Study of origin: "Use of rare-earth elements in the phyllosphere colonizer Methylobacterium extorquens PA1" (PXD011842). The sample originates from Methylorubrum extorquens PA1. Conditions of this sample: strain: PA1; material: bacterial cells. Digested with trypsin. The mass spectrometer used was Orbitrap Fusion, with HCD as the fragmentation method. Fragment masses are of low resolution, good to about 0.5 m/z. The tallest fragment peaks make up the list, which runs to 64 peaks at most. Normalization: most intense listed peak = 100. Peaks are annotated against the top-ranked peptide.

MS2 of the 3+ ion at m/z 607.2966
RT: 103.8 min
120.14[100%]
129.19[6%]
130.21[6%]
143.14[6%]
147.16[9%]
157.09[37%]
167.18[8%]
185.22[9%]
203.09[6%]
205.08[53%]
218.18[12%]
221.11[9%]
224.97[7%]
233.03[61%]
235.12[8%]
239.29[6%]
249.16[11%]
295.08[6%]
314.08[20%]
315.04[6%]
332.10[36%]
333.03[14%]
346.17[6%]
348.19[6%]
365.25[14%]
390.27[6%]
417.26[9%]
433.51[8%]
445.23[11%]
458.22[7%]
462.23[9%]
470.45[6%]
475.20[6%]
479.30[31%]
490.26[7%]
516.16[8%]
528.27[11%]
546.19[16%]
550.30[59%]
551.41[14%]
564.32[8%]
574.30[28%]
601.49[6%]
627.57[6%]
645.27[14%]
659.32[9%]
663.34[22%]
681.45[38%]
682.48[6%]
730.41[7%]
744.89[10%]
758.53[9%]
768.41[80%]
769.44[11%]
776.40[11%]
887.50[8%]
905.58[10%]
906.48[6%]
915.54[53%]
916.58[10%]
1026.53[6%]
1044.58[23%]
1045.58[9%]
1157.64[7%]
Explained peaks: 147.16 (y1 +K) | 218.18 (y2 +A) | 365.25 (y3 +F) | 479.30 (y4 +N) | 550.30 (y5 +A) | 681.45 (y6 +M) | 768.41 (y7 +S) | 915.54 (y8 +F) | 458.22 (y8(2+)) | 1044.58 (y9 +E) | 1157.64 (y10 +L) | 744.89 (y13(2+) +PSF) | 233.03 (b2 +TM) | 332.10 (b3 +V) | 516.16 (b5 +PS) | 663.34 (b6 +F) | 776.40 (b7 +L) | 905.58 (b8 +E) | 129.19 (y1-18) | 130.21 (y1-17) | 348.19 (y3-17) | 462.23 (y4-17) | 1026.53 (y9-18) | 645.27 (b6-18) | 887.50 (b8-18) | 205.08 (a2) | 601.49 (p-18(3+)) | 120.14 (immonium F) | 551.41 (y5 isotope) | 682.48 (y6 isotope) | 769.44 (y7 isotope) | 906.48 (b8 isotope) | 916.58 (y8 isotope) | 1045.58 (y9 isotope)
Top hit: TMVPSFLEFSMANFAK - confident
Mass error: -0.3 ppm
Intensity explained: 71%
Bond coverage: 13 of 15
Protein match: Putative regulator for granule-associated proteins (phaR, Q9APJ1)
Taxon: Methylorubrum extorquens
Neutral mass: 1818.868 Da